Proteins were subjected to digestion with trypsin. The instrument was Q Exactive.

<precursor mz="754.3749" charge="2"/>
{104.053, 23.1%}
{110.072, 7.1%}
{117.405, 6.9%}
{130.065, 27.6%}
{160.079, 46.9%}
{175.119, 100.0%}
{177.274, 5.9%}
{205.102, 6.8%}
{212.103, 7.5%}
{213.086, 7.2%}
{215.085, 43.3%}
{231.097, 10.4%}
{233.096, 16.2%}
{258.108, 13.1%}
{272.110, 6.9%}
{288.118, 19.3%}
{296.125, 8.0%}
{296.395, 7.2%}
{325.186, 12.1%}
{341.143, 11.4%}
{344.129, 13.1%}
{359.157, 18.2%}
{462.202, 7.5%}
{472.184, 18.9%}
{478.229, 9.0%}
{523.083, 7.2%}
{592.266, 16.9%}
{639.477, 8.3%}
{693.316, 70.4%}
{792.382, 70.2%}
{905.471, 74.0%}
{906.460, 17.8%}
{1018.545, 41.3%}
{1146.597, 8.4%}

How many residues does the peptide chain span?
14 residues long.

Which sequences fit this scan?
{"MTEGAILVTNSTDR": "secure, 99%"}

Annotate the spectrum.
immonium M (104.053), y(1) (175.119), a(2) (205.102), internal TE-H2O (213.086), b(2)-H2O (215.085), internal TE (231.097), b(2) (233.096), internal EGA (258.108), internal TEG (288.118), b(3)-H2O (344.129), internal TEGA (359.157), b(5)-H2O (472.184), y(4) (478.229), y(5) (592.266), y(6) (693.316), y(7) (792.382), y(8) (905.471), y(9) (1018.545), y(11) (1146.597)

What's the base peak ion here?
The ion y(1) gives the peak at m/z 175.119; it corresponds to the last residue (R), charge 1+.

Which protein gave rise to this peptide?
Pyruvate kinase (pyk, A0A0B6AVB4), residues 505 to 518.

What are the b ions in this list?
b2.

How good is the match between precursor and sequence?
The expected m/z is 754.3747, making the error +0.3 ppm.